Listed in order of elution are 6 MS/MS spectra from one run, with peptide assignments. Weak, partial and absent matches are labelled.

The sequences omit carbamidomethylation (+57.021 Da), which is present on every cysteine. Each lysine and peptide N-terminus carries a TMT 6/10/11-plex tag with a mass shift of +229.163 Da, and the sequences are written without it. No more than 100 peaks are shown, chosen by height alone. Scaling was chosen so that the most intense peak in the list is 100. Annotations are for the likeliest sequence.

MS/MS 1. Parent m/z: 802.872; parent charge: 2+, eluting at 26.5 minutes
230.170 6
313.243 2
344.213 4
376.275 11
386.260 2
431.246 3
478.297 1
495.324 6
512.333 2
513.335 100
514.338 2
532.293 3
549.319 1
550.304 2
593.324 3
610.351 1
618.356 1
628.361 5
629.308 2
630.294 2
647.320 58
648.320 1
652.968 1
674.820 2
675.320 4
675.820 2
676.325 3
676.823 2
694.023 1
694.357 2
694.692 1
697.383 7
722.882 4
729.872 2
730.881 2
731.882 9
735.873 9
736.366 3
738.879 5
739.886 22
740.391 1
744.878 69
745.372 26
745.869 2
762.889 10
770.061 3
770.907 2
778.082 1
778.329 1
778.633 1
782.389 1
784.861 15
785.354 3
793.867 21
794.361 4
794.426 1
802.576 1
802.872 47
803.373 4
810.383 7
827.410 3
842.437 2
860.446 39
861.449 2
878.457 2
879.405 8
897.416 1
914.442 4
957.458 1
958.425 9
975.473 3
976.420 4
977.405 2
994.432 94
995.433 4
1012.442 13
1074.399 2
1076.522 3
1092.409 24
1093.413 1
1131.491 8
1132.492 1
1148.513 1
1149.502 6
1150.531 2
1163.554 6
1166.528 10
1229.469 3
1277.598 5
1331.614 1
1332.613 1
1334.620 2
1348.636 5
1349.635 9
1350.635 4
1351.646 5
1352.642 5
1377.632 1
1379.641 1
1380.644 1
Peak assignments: 376.275 y1, 513.335 y2, 628.361 y3, 958.425 y5, 344.213 b1, 431.246 b2, 532.293 b3, 647.320 b4, 810.383 b5, 1092.409 b7, 1229.469 b8, 495.324 y2-H2O, 610.351 y3-H2O, 697.383 y4-H3PO4, 778.329 y4-NH3, 860.446 y5-H3PO4, 975.473 y6-H3PO4, 1076.522 y7-H3PO4, 1163.554 y8-H3PO4, 629.308 b4-H2O, 630.294 b4-NH3, 879.405 b6-H3PO4, 994.432 b7-H3PO4, 1074.399 b7-H2O, 1131.491 b8-H3PO4, 782.389 a5, 793.867 prec-H2O++, 802.872 prec++, 230.170 tag ion, 514.338 y2 iso1, 648.320 b4 iso1, 803.373 prec++ iso1, 861.449 y5-H3PO4 iso1, 995.433 b7-H3PO4 iso1, 1093.413 b7 iso1, 1132.492 b8-H3PO4 iso1
Proposed sequence: NSTDYS[+79.9663]DHK (0.99)
Modifications: phosphorylation on S6; Bonds covered: 8 of 8

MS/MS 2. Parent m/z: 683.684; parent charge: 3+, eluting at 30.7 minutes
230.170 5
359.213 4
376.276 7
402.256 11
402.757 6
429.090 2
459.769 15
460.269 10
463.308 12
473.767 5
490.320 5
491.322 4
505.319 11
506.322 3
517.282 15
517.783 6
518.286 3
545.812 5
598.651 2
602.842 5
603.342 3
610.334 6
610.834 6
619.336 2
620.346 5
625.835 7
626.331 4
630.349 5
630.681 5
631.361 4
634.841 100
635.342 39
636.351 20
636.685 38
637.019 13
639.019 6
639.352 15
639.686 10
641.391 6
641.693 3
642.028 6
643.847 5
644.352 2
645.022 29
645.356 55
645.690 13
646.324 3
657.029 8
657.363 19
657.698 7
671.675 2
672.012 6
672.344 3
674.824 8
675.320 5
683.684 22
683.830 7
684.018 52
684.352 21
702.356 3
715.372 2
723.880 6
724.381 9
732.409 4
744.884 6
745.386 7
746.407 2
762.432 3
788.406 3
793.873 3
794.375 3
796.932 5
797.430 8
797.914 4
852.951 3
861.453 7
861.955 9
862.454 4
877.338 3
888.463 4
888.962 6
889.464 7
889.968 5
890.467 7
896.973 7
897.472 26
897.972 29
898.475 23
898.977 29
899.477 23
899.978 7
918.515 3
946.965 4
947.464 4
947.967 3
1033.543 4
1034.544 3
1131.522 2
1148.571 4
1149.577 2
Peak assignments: 376.276 y1, 463.308 y2, 359.213 b1, 517.282 b3, 646.324 b4, 545.812 b6++, 610.334 b7++, 793.873 b10++, 631.361 y4-H2O, 732.409 y5-H3PO4, 861.453 y6-H3PO4, 746.407 y10-H3PO4++, 796.932 y11-H3PO4++, 744.884 b10-H3PO4++, 788.406 b11-H3PO4++, 683.684 prec+++, 230.170 tag ion, 518.286 b3 iso1, 610.834 b7++ iso1, 684.018 prec+++ iso1, 684.352 prec+++ iso2, 745.386 b10-H3PO4++ iso1, 794.375 b10++ iso1, 797.430 y11-H3PO4++ iso1, 862.454 y6-H3PO4 iso1
Proposed sequence: ETGESKET[+79.9663]GESK (0.85)
Modifications: phosphorylation on T8; Bonds covered: 7 of 11

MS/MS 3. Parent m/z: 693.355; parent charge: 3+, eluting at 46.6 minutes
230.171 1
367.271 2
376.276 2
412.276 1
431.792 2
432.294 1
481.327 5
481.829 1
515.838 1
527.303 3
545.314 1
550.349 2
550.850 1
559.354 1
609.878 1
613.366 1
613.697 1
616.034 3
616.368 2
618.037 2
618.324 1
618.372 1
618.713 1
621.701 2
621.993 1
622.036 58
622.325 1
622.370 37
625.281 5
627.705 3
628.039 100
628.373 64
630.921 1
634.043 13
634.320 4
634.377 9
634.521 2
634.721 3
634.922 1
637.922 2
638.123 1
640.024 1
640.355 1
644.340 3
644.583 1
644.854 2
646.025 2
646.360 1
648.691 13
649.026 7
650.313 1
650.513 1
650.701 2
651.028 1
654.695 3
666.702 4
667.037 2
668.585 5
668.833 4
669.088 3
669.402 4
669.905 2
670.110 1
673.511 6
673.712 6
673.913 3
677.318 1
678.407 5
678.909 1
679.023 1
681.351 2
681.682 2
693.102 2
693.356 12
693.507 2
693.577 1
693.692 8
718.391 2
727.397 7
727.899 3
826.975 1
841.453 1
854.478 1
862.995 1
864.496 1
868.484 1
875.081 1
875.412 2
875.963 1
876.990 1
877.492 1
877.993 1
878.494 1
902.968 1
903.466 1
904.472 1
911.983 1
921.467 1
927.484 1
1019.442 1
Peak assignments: 376.276 y1, 367.271 y2++, 431.792 y3++, 481.327 y4++, 727.397 y8++, 841.453 y10++, 625.281 b3, 515.838 y5-H3PO4++, 559.354 y6-H3PO4++, 609.878 y7-H3PO4++, 678.407 y8-H3PO4++, 718.391 y8-H2O++, 412.276 b2-H3PO4, 527.303 b3-H3PO4, 1019.442 b7-H3PO4, 693.356 prec+++, 230.171 tag ion, 432.294 y3++ iso1, 481.829 y4++ iso1, 678.909 y8-H3PO4++ iso1, 693.692 prec+++ iso1, 727.899 y8++ iso1
Proposed sequence: S[+79.9663]LDHTSS[+79.9663]VEKK (0.80) or S[+79.9663]LDHTS[+79.9663]SVEKK (0.10)

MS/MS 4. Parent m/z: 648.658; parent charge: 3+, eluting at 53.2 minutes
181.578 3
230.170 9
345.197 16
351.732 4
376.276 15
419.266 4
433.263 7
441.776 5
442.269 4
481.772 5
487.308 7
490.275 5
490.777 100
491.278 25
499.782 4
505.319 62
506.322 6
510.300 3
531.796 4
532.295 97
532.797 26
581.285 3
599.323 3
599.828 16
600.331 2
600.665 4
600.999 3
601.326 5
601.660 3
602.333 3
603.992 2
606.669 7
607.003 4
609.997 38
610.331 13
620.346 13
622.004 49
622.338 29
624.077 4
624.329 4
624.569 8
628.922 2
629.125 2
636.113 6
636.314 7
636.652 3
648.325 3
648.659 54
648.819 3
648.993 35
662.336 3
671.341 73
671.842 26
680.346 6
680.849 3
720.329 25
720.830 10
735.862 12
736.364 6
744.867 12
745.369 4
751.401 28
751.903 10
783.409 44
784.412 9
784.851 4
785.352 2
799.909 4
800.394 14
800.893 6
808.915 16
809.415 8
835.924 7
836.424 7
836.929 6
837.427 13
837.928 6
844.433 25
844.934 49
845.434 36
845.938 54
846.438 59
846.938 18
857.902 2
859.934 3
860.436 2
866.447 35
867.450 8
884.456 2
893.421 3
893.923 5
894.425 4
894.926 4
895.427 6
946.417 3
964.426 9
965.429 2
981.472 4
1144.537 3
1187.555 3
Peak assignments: 376.276 y1, 505.319 y2, 620.346 y3, 783.409 y4, 964.426 y5, 800.394 y8++, 345.197 b1, 351.732 b2++, 433.263 b3++, 490.777 b4++, 581.285 b5++, 720.329 b7++, 784.851 b8++, 487.308 y2-H2O, 602.333 y3-H2O, 866.447 y5-H3PO4, 946.417 y5-H2O, 981.472 y6-H3PO4, 751.401 y8-H3PO4++, 481.772 b4-H2O++, 1144.537 b5-NH3, 532.295 b5-H3PO4++, 671.341 b7-H3PO4++, 735.862 b8-H3PO4++, 648.659 prec+++, 230.170 tag ion, 491.278 b4++ iso1, 506.322 y2 iso1, 532.797 b5-H3PO4++ iso1, 648.993 prec+++ iso1, 671.842 b7-H3PO4++ iso1, 720.830 b7++ iso1, 736.364 b8-H3PO4++ iso1, 751.903 y8-H3PO4++ iso1, 784.412 y4 iso1, 785.352 b8++ iso1, 800.893 y8++ iso1, 867.450 y5-H3PO4 iso1, 965.429 y5 iso1
Proposed sequence: DKYDT[+79.9663]YDEK (0.99)
Modifications: phosphorylation on T5; Bonds covered: 8 of 8

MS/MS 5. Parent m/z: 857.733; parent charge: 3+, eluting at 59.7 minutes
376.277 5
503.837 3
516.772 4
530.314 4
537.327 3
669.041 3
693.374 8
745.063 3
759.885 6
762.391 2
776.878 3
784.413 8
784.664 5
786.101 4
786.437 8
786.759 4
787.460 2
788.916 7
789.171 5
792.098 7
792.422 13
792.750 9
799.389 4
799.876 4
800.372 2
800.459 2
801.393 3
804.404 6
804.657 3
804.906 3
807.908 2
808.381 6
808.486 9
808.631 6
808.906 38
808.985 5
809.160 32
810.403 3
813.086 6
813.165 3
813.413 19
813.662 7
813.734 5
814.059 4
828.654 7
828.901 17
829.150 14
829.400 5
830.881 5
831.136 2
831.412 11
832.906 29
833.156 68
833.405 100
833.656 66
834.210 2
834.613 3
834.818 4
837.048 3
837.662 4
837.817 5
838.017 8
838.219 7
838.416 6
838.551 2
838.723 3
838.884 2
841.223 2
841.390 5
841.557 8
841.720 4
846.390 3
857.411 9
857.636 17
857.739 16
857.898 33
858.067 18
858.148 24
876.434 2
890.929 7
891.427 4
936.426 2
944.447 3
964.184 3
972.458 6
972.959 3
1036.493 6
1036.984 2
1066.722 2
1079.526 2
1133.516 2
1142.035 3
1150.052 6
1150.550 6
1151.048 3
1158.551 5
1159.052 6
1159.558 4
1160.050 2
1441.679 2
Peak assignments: 530.314 b3, 693.374 b4, 1441.679 b10, 799.389 b11++, 1142.035 b16++, 762.391 y6-H3PO4, 876.434 y7-H3PO4, 516.772 y8-H3PO4++, 804.404 b5-H2O, 890.929 b13-H3PO4++, 972.458 b14-H3PO4++, 1036.493 b15-H3PO4++, 1133.516 b16-NH3++, 1150.052 b17-H3PO4++, 891.427 b13-H3PO4++ iso1, 972.959 b14-H3PO4++ iso1, 1150.550 b17-H3PO4++ iso1, 1151.048 b17-H3PO4++ iso2
Proposed sequence: SNVYEYNNVERNS[+79.9663]YQINR (0.90)
Modifications: phosphorylation on S13; Bonds covered: 5 of 17

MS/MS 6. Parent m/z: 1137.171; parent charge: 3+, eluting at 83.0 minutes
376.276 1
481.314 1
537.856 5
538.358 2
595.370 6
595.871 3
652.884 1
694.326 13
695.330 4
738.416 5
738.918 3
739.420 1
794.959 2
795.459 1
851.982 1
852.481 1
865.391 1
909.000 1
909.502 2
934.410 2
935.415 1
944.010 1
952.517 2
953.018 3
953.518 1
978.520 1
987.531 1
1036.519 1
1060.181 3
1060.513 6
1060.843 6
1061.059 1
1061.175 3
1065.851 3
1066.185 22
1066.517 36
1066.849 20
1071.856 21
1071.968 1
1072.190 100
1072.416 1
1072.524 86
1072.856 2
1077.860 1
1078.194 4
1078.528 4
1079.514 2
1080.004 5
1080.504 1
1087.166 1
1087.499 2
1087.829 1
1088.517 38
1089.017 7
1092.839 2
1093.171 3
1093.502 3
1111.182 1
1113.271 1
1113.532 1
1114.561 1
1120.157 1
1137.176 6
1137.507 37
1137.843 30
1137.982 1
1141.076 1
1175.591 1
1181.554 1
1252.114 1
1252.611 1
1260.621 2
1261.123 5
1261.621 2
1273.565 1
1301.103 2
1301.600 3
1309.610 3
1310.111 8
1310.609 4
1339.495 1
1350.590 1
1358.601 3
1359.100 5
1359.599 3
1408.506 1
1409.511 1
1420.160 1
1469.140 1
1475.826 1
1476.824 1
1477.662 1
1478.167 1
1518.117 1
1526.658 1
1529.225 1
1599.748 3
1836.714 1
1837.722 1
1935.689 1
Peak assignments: 376.276 y1, 481.314 y4++, 537.856 y5++, 595.370 y6++, 652.884 y7++, 1475.826 y9, 738.416 y9++, 794.959 y10++, 851.982 y11++, 909.000 y12++, 952.517 y13++, 1358.601 y19++, 694.326 b4, 865.391 b6, 1339.495 b9, 944.010 y13-NH3++, 1309.610 y19-H3PO4++, 934.410 b7-H3PO4, 1408.506 b10-H3PO4, 1836.714 b14-H3PO4, 1137.176 prec+++, 538.358 y5++ iso1, 595.871 y6++ iso1, 695.330 b4 iso1, 738.918 y9++ iso1, 739.420 y9++ iso2, 795.459 y10++ iso1, 852.481 y11++ iso1, 909.502 y12++ iso1, 935.415 b7-H3PO4 iso1, 953.018 y13++ iso1, 953.518 y13++ iso2, 1310.111 y19-H3PO4++ iso1, 1310.609 y19-H3PO4++ iso2, 1359.100 y19++ iso1, 1359.599 y19++ iso2, 1409.511 b10-H3PO4 iso1, 1476.824 y9 iso1, 1837.722 b14-H3PO4 iso1
Proposed sequence: EGYDGNS[+79.9663]CFS[+79.9663]SNNIGNDDINNKK (0.85) or EGYDGNS[+79.9663]CFSS[+79.9663]NNIGNDDINNKK (0.10)
Modifications: phosphorylation on S7 and phosphorylation on S10; Bonds covered: 13 of 22

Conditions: The material is from Plasmodium falciparum 3D7. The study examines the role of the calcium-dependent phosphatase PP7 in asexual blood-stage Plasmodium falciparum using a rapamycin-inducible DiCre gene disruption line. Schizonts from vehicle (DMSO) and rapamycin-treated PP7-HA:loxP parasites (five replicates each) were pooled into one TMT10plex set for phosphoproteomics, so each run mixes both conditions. Cleaved with trypsin. Spectra were acquired by CID fragmentation; the instrument was Orbitrap Eclipse.